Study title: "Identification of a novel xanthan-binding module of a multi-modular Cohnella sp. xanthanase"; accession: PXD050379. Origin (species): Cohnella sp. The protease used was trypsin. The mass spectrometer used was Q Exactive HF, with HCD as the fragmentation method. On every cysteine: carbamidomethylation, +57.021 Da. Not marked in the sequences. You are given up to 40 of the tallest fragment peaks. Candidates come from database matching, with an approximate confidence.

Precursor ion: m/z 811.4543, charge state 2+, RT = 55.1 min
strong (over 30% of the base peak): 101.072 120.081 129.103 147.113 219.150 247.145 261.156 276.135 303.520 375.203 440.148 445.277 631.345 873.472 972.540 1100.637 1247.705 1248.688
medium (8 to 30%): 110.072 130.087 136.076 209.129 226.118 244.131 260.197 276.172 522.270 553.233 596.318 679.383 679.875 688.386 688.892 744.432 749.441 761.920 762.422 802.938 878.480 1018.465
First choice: VFQFKVEIADALNK
Assignment confidence: very high, 99%
Modifications: none
Mass error: +4.0 ppm
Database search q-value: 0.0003
Protein: Extracellular solute-binding protein (KB449_26640, A0ABT6TP79)
Protein positions: 62-75
Neutral mass: 1620.894 Da
Order not fixed by the main ion series: A9-D10, A11-L12
Annotation: Q immonium (101.072), F immonium (120.081), y1-H2O (129.103), y1-NH3 (130.087), y1 (147.113), a2 (219.150), y2-NH3 (244.131), b2 (247.145), y2 (261.156), int FQ (276.135), int FK (276.172), b3 (375.203), y4 (445.277), b4 (522.270), y6 (631.345), y12-H2O++ (679.383), y12-NH3++ (679.875), y12++ (688.386), y12++ isotope (688.892), y7 (744.432), b6 (749.441), y13++ (761.920), y13++ isotope (762.422), parent-NH3++ (802.938), y8 (873.472), b7 (878.480), y9 (972.540), y10 (1100.637), y11 (1247.705)